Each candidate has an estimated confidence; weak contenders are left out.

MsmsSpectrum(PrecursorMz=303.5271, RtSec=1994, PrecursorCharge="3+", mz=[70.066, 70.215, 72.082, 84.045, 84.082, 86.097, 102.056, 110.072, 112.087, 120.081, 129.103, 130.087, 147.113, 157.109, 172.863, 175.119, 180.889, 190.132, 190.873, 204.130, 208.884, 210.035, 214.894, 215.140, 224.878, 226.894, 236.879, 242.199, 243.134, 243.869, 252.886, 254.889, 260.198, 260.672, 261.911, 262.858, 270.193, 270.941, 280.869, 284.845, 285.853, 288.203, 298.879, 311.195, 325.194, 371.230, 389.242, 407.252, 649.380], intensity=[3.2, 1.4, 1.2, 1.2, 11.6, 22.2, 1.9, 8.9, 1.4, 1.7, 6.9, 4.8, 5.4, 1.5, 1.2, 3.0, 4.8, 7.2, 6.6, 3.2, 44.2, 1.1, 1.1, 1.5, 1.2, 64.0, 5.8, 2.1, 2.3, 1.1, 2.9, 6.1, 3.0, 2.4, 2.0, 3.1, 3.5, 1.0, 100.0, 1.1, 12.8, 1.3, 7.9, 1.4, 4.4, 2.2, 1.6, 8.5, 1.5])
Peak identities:
  147.11 y1
  260.20 y2
  389.24 y3
  270.19 b2
  407.25 b3
  204.13 b3²⁺
  260.67 b4²⁺
  649.38 b5
  325.19 b5²⁺
  129.10 y1-H2O
  130.09 y1-NH3
  371.23 y3-H2O
  242.20 a2
  84.05 Imm-E-H2O
  84.08 Imm-K-NH3
  86.10 Imm-L/I
  102.06 Imm-E
  110.07 Imm-H
  112.09 Imm-R-NH3
Likeliest peptide: RIHLEIK
Confidence: leaning, 65%
Alternatives: RLHLELK (doubtful, 35%)
Observed mass: 907.559 Da

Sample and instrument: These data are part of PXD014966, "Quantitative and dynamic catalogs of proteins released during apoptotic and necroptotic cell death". The sample originates from Homo sapiens. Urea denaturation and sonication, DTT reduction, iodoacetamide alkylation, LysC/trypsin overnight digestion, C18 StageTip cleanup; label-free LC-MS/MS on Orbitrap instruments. Proteolytic enzyme: trypsin. Fragmentation = HCD.